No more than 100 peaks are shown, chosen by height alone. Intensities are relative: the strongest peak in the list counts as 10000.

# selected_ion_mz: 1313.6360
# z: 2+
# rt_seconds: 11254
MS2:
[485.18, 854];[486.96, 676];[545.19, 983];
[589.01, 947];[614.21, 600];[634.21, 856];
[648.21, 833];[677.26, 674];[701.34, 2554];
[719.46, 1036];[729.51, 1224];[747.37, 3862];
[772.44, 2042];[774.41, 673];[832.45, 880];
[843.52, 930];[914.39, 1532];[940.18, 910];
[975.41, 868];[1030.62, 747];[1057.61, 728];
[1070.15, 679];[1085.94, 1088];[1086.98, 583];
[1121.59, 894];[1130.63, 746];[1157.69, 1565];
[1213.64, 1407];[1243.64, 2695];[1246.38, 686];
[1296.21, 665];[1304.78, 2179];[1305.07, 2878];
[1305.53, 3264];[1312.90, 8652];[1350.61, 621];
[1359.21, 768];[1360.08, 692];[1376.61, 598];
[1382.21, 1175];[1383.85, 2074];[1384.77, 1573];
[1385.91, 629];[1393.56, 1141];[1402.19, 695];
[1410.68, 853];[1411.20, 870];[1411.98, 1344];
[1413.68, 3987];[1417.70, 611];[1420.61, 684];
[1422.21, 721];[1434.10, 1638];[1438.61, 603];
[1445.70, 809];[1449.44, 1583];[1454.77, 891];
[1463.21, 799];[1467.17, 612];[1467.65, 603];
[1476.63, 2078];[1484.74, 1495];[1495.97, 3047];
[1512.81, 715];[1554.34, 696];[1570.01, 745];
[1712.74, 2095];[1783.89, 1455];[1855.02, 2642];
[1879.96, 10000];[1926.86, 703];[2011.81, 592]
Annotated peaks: 485.18 is y3 +FYR, 614.21 is y4 +E, 701.34 is y5 +S, 772.44 is y6 +A, 843.52 is y7 +A, 914.39 is y8 +A, 1213.64 is y11 +ALD, 1383.85 is y13 +GI, 1879.96 is y18, 1057.61 is y20++ +YA, 1085.94 is y21++ +G, 1121.59 is y22++ +A, 747.37 is b8, 1130.63 is b12, 1243.64 is b13 +I, 1413.68 is b15 +GI, 1484.74 is b16 +A, 1712.74 is b18 +LD, 1783.89 is b19 +A, 1855.02 is b20 +A, 729.51 is b8-H2O, 1467.65 is b16-NH3, 719.46 is a8, 1304.78 is precursor-H2O++, 1305.53 is precursor-NH3++, 1384.77 is y13 M+1
Candidate peptides:
- AIEAAGYAPGNDIGIALDAAASEFYR (99%)
Modifications: none; Monoisotopic mass: 2625.2711 Da; Mass error: -5.2 ppm; Protein match: Enolase (eno, S7TZR4); Location: 225-250; Residues whose order the peaks leave open: A1-A4, Y7-A8, P9-D12, G14-I15, L17-D18, F24-R26

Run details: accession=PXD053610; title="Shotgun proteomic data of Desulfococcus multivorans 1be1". The sample comes from Desulfococcus multivorans DSM 2059. Sample conditions: strain: 1be1 (DSM 2059); material: cells; extract: whole-cell lysate, tryptic digest (soluble proteins, shotgun). The peptides result from digestion with trypsin. Note that the instrument was Bruker Daltonics amaZon series. Fragment m/z values are accurate only to about 0.5.